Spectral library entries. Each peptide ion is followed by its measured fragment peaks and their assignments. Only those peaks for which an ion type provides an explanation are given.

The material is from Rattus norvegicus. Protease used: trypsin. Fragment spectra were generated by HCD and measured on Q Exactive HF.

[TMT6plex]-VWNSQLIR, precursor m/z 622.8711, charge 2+
m_z:230.171; rel_int:999; assignment:tag ion
m_z:175.119; rel_int:743; assignment:y1
m_z:916.501; rel_int:264; assignment:y7
m_z:329.239; rel_int:233; assignment:b1
m_z:844.453; rel_int:176; assignment:b5
m_z:957.540; rel_int:162; assignment:b6
m_z:301.244; rel_int:160; assignment:a1
m_z:101.072; rel_int:149; assignment:imm(Q)
m_z:614.360; rel_int:124; assignment:p-17^2+
m_z:158.093; rel_int:90; assignment:y1-17
m_z:613.867; rel_int:84; assignment:p-18^2+
m_z:1070.614; rel_int:79; assignment:b7
m_z:716.396; rel_int:79; assignment:b4
m_z:271.177; rel_int:71; assignment:y2-17
m_z:112.087; rel_int:69; assignment:imm(R-17)
P(correct): 0.99